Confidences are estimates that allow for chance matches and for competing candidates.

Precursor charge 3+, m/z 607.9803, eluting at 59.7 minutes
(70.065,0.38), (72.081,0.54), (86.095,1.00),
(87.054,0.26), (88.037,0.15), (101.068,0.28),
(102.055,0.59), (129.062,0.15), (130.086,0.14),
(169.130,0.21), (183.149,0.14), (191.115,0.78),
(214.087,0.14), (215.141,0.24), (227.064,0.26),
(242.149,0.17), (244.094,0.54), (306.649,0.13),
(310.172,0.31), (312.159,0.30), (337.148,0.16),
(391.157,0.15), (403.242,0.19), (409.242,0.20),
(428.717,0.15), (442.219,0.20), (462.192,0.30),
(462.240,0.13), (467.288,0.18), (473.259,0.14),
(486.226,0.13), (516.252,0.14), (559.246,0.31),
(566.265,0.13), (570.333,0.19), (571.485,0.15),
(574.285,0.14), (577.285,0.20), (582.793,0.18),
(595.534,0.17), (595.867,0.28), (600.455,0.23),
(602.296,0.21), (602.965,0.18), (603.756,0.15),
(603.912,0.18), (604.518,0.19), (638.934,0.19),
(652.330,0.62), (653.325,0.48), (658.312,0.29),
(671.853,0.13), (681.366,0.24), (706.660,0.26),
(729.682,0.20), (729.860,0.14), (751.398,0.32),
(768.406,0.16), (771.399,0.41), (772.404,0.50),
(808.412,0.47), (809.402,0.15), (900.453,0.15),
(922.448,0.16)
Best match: AFQDPVLENGVDAGVYK - 0.90
Modified residues: none
Chemical formula: C82H124N20O27
Calculated mass: 1820.8945 Da
Intensity explained: 52%
Backbone bonds with an ion: 10 of 16
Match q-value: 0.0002
Protein: Single-stranded DNA-binding protein (L484_022283, W9SGS7)
Annotation: y(2) at 310.17, y(3) at 409.24, y(6) at 652.33, y(7) at 751.40, y(8) at 808.41, y(9) at 922.45, y(11)²⁺ at 582.79, b(4) at 462.19, b(5) at 559.25, b(6) at 658.31, b(7) at 771.40, b(8) at 900.45, y(1)-NH3 at 130.09, y(11)-NH3²⁺ at 574.29, y(13)-H2O²⁺ at 671.85, y(14)-NH3²⁺ at 729.86, a(2) at 191.12, p-NH3³⁺ at 602.30, int FQD at 391.16, Imm-P at 70.07, Imm-V at 72.08, Imm-L/I at 86.10, Imm-N at 87.05, Imm-D at 88.04, Imm-Q at 101.07, Imm-E at 102.06

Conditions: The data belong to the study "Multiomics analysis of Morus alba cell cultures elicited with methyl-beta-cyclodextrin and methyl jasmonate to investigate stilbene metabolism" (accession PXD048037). Sample from Morus alba. Sample details: material: suspension culture cells; extract: total protein, phenol extraction, tryptic digest. Digestion protease: trypsin. Fragmentation by CID; spectra measured on 6550 iFunnel Q-TOF LC/MS.